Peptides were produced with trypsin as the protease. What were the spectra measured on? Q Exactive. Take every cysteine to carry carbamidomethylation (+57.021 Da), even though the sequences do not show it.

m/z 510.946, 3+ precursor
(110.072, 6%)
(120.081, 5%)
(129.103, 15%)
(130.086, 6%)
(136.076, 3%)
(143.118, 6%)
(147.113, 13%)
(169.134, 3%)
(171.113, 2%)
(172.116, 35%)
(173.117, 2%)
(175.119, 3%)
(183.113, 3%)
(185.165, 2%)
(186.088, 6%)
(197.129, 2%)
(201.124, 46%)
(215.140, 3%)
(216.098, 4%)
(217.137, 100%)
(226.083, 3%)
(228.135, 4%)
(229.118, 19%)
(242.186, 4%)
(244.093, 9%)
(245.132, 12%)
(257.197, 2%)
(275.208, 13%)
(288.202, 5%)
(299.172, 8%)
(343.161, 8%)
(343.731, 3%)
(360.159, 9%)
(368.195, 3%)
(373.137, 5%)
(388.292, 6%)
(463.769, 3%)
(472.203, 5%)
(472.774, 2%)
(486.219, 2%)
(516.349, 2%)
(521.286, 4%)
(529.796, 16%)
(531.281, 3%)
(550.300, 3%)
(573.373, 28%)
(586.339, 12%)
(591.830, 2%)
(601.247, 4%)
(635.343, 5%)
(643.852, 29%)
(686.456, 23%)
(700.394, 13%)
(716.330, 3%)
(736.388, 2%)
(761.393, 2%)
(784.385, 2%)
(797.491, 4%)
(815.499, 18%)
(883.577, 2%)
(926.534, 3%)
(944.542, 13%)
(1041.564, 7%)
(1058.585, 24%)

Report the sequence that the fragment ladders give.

The uncharged mass of the precursor at m/z 510.946 (3+) is 1529.816 Da.

y fragments, read from the C-terminus, starting with one water and one proton (19.018):
y1 147.113: +128.095 = K
y2 275.208: +128.095 = K
y3 388.292: +113.084 = L/I
y4 516.349: +128.057 = Q
y5 573.373: +57.024 = G
y6 686.456: +113.083 = L/I
y7 815.499: +129.043 = E
y8 944.542: +129.043 = E
y9 1058.585: +114.043 = N
What is left from the last y ion to MH+: 472.24 = an unread stretch

b ions, from the N-terminus, starting at a proton (1.007):
b2 245.132: +244.125 = tentatively F + P, or L/I + M, order unknown
b3 360.159: +115.027 = D
b 716.330: +356.171 = an unread stretch

Between the cleavages of b 360.159 and y 1058.585, by the precursor mass: 113.09 = L/I

Sequence with mass gaps: <gap 244.125>DLNEELGQLKK. Mass does not tell L from I, so L stands for either.

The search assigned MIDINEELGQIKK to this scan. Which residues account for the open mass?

Gap 244.125 -> MI (244.125)
Total: 1529.812 Da calculated, 1529.816 Da from the precursor.

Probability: 0.99
Explained peaks: 147.113 y1 +K | 275.208 y2 +K | 388.292 y3 +I | 516.349 y4 +Q | 573.373 y5 +G | 686.456 y6 +L | 343.731 y6^2+ | 815.499 y7 +E | 944.542 y8 +E | 472.774 y8^2+ | 1058.585 y9 +N | 529.796 y9^2+ | 586.339 y10^2+ +I | 643.852 y11^2+ +D | 700.394 y12^2+ +I | 245.132 b2 +MI | 360.159 b3 +D | 716.330 b6 +INE | 129.103 y1-H2O | 130.086 y1-NH3 | 257.197 y2-H2O | 797.491 y7-H2O | 926.534 y8-H2O | 463.769 y8-H2O^2+ | 1041.564 y9-NH3 | 521.286 y9-NH3^2+ | 635.343 y11-NH3^2+ | 217.137 a2 | 143.118 internal LG-CO | 171.113 internal LG | 186.088 internal GQ | 201.124 internal ID-CO | 216.098 internal NE-CO | 226.083 internal NE-H2O | 228.135 internal IN | 229.118 internal ID | 242.186 internal IK | 244.093 internal NE | 299.172 internal LGQ | 343.161 internal DIN | 373.137 internal NEE | 472.203 internal DINE | 486.219 internal INEE